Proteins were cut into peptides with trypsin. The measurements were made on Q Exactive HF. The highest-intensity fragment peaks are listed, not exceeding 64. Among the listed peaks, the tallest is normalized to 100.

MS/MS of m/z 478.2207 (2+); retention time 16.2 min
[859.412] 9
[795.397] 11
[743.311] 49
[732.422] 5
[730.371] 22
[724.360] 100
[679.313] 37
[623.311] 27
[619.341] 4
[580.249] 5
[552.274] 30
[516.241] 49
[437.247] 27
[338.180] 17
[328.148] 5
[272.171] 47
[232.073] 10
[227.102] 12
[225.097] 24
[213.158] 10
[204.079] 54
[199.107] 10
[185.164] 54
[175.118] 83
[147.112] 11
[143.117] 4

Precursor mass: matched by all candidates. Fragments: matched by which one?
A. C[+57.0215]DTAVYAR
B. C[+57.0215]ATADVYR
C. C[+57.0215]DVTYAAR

(B)
The counts of b and y ions that match are 2 for A, 8 for B and 2 for C.

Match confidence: 99%
Peak assignments: y1 at 175.118 | y2 at 338.180 | y3 at 437.247 | y4 at 552.274 | y5 at 623.311 | y6 at 724.360 | y7 at 795.397 | b2 at 232.073 | a2 at 204.079